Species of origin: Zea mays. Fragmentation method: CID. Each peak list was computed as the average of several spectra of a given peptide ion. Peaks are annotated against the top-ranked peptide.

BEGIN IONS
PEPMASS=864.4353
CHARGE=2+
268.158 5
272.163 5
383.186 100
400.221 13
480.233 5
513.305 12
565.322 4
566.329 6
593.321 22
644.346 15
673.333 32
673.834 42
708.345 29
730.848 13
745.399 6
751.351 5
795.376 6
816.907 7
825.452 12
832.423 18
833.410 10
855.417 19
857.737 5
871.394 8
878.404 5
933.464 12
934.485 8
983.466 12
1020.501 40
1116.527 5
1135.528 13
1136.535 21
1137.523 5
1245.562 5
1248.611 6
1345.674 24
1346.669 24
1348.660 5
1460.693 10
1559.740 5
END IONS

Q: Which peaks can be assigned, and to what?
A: b(3) 268.158, y(2) 272.163, b(4) 383.186, y(3) 400.221, b(5) 480.233, y(4) 513.305, a(6) 565.322, b(6) 593.321, y(5) 644.346, y(12)(2+) 673.333, y(12)(2+) M+1 673.834, b(7) 708.345, y(13)(2+) 730.848, y(6) 745.399, b(8) 795.376, y(7) 832.423, precursor-H2O(2+) 855.417, b(9)-H2O 878.404, y(8) 933.464, b(10) 983.466, y(9) 1020.501, y(10) 1135.528, y(11) 1248.611, y(12) 1345.674, y(12) M+1 1346.669, y(13) 1460.693, y(14) 1559.740

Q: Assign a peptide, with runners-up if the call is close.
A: PAVDPLDSTSTMLQPR (confident)